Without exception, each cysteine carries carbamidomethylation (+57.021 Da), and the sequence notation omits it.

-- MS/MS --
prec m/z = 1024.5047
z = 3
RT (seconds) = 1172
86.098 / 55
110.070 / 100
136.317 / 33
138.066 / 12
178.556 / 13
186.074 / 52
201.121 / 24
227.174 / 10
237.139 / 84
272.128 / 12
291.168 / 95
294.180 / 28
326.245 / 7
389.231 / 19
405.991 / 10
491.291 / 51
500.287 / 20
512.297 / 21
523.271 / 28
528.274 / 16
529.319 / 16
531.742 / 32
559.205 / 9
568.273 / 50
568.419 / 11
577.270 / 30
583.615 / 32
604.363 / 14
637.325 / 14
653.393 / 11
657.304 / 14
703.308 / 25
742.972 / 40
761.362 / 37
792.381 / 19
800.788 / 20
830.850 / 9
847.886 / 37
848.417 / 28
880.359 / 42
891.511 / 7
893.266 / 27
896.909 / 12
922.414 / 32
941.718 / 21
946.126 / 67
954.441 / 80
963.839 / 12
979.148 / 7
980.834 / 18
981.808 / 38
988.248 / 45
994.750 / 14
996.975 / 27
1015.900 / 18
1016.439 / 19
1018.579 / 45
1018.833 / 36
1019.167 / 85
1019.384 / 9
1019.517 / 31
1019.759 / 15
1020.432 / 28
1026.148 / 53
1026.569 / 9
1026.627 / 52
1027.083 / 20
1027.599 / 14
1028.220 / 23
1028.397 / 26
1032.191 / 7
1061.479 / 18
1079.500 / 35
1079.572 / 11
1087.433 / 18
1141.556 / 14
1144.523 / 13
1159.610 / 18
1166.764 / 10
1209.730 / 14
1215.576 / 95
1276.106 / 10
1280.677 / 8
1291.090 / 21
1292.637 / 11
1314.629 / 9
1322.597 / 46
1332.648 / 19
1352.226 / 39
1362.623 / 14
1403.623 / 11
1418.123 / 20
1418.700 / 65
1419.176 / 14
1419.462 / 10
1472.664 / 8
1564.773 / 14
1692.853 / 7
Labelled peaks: 291.168: y(3); 491.291: y(5); 604.363: y(6); 1564.773: y(15); 1692.853: y(16); 996.975: y(19)^2; 237.139: b(2); 792.381: b(8); 1079.500: b(11); 1322.597: b(13); 896.909: b(18)^2; 954.441: b(19)^2; 1291.090: b(25)^2; 1061.479: b(11)-18; 531.742: b(11)-17^2; 1018.833: prec-17^3; 86.098: L/I immonium; 110.070: H immonium; 1019.167: prec-17^3+i
Top candidate: HVGDLGNVTADENGKADVDMKDSVISLSGK - probable, 90%
Formula: C127H211N37O49S

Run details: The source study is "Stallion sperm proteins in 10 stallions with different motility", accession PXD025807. Sample origin: Equus caballus. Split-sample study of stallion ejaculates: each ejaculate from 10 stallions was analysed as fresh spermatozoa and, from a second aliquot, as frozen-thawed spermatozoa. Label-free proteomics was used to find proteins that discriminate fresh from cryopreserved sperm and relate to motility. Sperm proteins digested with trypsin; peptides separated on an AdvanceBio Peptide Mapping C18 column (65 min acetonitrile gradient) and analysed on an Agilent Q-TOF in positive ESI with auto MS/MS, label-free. Experimental condition: material: spermatozoa; method: reversed-phase UHPLC, positive ESI, Q-TOF, auto MS/MS, label-free. The proteins underwent trypsin digestion. Fragment ions were generated by CID.